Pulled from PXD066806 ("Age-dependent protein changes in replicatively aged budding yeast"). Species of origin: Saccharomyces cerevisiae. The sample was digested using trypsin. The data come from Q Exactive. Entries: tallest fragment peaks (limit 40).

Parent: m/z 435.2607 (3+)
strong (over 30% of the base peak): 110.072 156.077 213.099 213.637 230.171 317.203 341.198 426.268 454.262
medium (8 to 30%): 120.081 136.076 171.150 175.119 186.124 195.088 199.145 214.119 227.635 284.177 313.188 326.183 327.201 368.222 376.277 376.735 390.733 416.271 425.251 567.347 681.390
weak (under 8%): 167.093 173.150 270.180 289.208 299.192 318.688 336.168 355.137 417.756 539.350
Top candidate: (tmt)-SHINVVVIGH (near certain)
Calculated mass: 1302.7611 Da | Precursor error: -0.6 ppm | Cleavages seen: 9 of 9 | Protein's organism: Saccharomyces cerevisiae | Termini: one end was not made by the enzyme | Residues the ladder does not order: none
Peak assignments: 454.262 (b2), 110.072 (imm(H)), 156.077 (y1), 341.198 (b4^2+), 213.099 (y2), 230.171 (intact tag), 317.203 (b1), 426.268 (a2), 390.733 (b5^2+), 326.183 (y3), 227.635 (b2^2+), 195.088 (y2-H2O), 186.124 (int NV-CO), 327.201 (int INV), 214.119 (int NV), 567.347 (b3), 313.188 (int NVV), 425.251 (y4), 284.177 (b3^2+), 199.145 (int VV), 171.150 (int VV-CO), 681.390 (b4), 270.180 (int VIG), 289.208 (a1), 539.350 (a3)